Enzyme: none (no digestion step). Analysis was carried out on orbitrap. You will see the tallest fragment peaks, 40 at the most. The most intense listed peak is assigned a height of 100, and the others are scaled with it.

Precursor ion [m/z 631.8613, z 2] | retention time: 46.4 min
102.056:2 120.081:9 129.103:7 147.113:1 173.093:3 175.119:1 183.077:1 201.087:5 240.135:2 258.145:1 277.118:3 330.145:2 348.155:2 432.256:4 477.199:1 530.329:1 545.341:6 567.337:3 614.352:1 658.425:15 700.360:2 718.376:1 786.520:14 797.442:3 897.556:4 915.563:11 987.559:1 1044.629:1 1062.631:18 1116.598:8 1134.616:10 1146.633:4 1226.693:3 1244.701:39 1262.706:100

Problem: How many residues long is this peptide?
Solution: 10 amino acid residues.

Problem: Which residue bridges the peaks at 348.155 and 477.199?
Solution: Between the peaks lies a gap of 129.044, matching glutamate (E), for which the residue mass is 129.043.

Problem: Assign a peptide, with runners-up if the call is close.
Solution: EAFEKLIREK
Match probability: 99%
Close rivals: none close

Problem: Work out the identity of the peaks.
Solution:
| m/z | ion |
|---|---|
| 102.056 | a1 |
| 120.081 | imm(F) |
| 129.103 | y1-H2O |
| 147.113 | y1 |
| 173.093 | a2 |
| 183.077 | b2-H2O |
| 201.087 | b2 |
| 258.145 | y2-H2O |
| 330.145 | b3-H2O |
| 348.155 | b3 |
| 432.256 | y3 |
| 477.199 | b4 |
| 545.341 | y4 |
| 567.337 | y9++ |
| 658.425 | y5 |
| 700.360 | b6-H2O |
| 718.376 | b6 |
| 786.520 | y6 |
| 897.556 | y7-H2O |
| 915.563 | y7 |
| 987.559 | b8 |
| 1044.629 | y8-H2O |
| 1062.631 | y8 |
| 1116.598 | b9 |
| 1262.706 | precursor |

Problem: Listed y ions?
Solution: y1, y3, y4, y5, y6, y7, y8 and y9.

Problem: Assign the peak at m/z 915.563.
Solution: The peak at m/z 915.563 comes from y7, that is, the last 7 residues (EKLIREK), charge 1+.

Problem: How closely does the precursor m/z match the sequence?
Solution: Calculated m/z 631.8588 implies an error of +4.0 ppm.